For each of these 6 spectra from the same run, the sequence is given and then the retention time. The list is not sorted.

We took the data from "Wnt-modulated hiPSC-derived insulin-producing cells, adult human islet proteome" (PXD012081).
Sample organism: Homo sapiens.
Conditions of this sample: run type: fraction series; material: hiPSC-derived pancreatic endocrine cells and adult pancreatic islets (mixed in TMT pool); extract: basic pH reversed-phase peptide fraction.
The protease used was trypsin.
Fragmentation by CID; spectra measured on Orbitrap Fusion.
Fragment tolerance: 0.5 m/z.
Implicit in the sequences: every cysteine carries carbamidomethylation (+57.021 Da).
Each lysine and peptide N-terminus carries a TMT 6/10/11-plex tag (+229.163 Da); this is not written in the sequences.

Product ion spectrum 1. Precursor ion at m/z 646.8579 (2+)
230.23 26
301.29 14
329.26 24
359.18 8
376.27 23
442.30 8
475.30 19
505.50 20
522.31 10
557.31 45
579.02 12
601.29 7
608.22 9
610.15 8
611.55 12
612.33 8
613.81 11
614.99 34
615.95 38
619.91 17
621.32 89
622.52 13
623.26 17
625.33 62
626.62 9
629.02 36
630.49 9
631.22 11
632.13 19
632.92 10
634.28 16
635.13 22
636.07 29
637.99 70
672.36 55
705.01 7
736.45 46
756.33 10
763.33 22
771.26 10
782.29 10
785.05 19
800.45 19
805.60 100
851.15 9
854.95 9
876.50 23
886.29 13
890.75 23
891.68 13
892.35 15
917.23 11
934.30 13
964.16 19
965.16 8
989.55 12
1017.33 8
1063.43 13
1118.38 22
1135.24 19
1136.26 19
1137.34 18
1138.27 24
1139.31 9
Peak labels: y5 = 621.32; y6 = 736.45; b1 = 329.26; b2 = 442.30; b3 = 557.31; b4 = 672.36; a1 = 301.29; a7 = 989.55; precursor-H2O++ = 637.99; y5 M+1 = 622.52
Top candidate: VLDDLTMTR (almost certain)
RT: 96.1 min

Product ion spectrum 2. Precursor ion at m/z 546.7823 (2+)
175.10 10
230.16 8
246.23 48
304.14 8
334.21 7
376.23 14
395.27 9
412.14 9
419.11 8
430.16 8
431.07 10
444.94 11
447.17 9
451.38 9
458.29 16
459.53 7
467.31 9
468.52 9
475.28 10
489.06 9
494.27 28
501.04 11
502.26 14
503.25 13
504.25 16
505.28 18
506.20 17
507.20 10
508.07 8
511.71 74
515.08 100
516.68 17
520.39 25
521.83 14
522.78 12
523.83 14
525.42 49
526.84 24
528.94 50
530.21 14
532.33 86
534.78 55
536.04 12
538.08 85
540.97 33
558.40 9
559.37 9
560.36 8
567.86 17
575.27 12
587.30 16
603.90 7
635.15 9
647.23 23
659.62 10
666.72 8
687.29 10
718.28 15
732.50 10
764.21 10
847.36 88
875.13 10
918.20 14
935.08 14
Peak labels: y1 = 175.10; y2 = 246.23; y4 = 506.20; y5 = 635.15; y6 = 764.21; b2 = 458.29; b3 = 587.30; b4 = 718.28; b5 = 847.36; a2 = 430.16; a3 = 559.37; precursor-H2O++ = 538.08
Top candidate: VEEMEAR (almost certain)
RT: 27.9 min

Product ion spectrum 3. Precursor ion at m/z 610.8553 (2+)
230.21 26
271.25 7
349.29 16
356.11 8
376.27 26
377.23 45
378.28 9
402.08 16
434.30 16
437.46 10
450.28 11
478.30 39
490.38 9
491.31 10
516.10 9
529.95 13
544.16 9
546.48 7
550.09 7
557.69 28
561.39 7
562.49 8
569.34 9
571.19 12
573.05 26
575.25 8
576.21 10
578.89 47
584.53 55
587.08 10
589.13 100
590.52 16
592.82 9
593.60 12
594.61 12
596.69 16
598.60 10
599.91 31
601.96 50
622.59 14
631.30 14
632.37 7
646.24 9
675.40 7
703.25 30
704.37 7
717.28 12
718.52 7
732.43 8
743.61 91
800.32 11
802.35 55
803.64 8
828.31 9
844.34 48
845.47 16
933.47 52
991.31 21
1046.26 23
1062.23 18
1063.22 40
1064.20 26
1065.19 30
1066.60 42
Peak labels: y5 = 589.13; y6 = 646.24; y7 = 743.61; y8 = 844.34; b1 = 377.23; b2 = 478.30; b3 = 575.25; b5 = 703.25; b6 = 802.35; b7 = 933.47; y2-NH3 = 271.25; y3-NH3 = 402.08; a1 = 349.29; a2 = 450.28; a5 = 675.40; precursor-H2O++ = 601.96; b1 M+1 = 378.28; b5 M+1 = 704.37; y8 M+1 = 845.47
Top candidate: FTPGAVMLR (almost certain)
RT: 100.0 min

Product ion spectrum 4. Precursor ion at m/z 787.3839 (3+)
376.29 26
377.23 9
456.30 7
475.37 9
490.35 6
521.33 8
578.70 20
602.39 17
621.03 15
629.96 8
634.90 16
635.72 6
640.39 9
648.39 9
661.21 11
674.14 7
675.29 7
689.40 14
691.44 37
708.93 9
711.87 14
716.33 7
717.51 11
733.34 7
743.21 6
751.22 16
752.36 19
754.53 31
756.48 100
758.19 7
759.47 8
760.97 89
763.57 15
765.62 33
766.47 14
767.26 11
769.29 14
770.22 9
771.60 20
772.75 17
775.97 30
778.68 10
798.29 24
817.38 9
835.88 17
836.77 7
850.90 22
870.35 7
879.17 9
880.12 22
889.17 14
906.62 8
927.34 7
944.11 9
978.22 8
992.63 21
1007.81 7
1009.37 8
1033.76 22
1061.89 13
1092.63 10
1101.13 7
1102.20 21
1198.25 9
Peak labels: y5 = 661.21; y8++ = 521.33; y12++ = 708.93; y14++ = 765.62; y18++ = 1009.37; b2 = 456.30; b4 = 716.33; b12++ = 717.51
Top candidate: LIEMNGGGTGCNHELEMIR (almost certain)
RT: 112.2 min

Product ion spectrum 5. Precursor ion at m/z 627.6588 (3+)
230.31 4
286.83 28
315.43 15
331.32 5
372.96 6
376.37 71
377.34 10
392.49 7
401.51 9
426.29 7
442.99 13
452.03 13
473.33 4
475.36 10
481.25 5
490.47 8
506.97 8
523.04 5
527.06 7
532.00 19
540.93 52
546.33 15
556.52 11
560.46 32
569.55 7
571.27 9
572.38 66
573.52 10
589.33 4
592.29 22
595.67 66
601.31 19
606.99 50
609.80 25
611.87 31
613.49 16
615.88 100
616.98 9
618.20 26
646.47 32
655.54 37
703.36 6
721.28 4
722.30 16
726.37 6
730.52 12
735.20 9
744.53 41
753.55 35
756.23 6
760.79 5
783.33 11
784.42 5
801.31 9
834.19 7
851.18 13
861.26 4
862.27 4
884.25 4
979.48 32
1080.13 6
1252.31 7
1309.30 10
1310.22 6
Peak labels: y1 = 376.37; y2 = 475.36; y3 = 572.38; y3++ = 286.83; y4++ = 315.43; y5 = 744.53; y5++ = 372.96; y6 = 801.31; y6++ = 401.51; y7++ = 452.03; b4 = 722.30; b5 = 851.18; b6 = 979.48; b7++ = 540.93; b8++ = 569.55; b10++ = 655.54; b12++ = 753.55; y5-H2O = 726.37; y7-H2O++ = 442.99; y9-H2O++ = 571.27; b3-H2O = 589.33; b6-H2O++ = 481.25; b7-H2O++ = 532.00; b8-H2O++ = 560.46; b10-H2O++ = 646.47; y1 M+1 = 377.34; y3 M+1 = 573.52
Top candidate: DYVDEQTGDGPVK (almost certain)
RT: 49.1 min

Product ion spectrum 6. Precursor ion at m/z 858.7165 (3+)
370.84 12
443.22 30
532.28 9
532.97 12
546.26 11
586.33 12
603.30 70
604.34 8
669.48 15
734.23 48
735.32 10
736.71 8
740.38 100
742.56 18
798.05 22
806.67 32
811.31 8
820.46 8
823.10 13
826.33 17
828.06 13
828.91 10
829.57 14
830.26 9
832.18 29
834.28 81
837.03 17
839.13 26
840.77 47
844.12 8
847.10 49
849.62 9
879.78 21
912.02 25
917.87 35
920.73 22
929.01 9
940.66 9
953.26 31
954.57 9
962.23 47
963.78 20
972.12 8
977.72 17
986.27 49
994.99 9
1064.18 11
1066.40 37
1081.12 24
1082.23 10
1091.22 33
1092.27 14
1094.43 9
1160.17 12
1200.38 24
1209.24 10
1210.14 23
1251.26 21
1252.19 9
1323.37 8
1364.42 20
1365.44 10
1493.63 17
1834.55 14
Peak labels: y4 = 443.22; y5 = 603.30; y6 = 740.38; y7 = 839.13; y8 = 953.26; y9 = 1081.12; y10 = 1210.14; y11 = 1323.37; y13++ = 806.67; y15++ = 920.73; b4 = 734.23; b5 = 847.10; b6 = 962.23; b7 = 1091.22; b7++ = 546.26; b8 = 1251.26; b9 = 1364.42; b11++ = 811.31; b13 = 1834.55; b13++ = 917.87; b14++ = 986.27; b15++ = 1066.40; b18++ = 1200.38; b5-NH3 = 830.26; y12++ or y18-H2O+++ = 742.56; y5 M+1 = 604.34; b4 M+1 = 735.32; y9 M+1 = 1082.23; b7 M+1 = 1092.27; b8 M+1 = 1252.19; b9 M+1 = 1365.44
Top candidate: TCQDIDECLEQNVHCGPNR (almost certain)
RT: 56.9 min